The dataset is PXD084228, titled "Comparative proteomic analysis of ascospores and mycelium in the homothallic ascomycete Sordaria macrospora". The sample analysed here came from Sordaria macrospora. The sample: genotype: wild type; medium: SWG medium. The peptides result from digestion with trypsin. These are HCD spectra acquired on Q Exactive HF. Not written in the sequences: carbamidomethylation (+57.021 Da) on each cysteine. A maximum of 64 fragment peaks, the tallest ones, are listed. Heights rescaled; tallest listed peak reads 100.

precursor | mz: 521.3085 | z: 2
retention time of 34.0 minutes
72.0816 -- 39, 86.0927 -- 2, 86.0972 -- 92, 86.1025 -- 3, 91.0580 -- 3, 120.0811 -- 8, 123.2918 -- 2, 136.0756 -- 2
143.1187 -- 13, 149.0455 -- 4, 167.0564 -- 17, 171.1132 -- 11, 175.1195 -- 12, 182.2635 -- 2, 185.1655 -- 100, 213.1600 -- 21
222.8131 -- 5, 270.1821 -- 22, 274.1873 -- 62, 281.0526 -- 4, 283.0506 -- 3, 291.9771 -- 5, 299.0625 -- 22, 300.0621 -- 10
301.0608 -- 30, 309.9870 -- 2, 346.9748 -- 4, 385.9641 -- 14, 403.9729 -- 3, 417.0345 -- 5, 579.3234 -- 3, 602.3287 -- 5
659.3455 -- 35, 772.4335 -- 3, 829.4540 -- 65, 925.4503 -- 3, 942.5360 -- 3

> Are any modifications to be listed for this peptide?
No, none.

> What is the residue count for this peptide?
10 amino acid residues.

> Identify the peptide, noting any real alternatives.
VIGIGNVDVR (secure, 99%)

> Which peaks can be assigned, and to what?
immonium V at 72.08, immonium L/I at 86.10, internal-IG-CO at 143.12, internal-IG at 171.11, y1 at 175.12, a2 at 185.17, b2 at 213.16, b3 at 270.18, y2 at 274.19, y5 at 602.33, y6 at 659.35, y7 at 772.43, y8 at 829.45, y9 at 942.54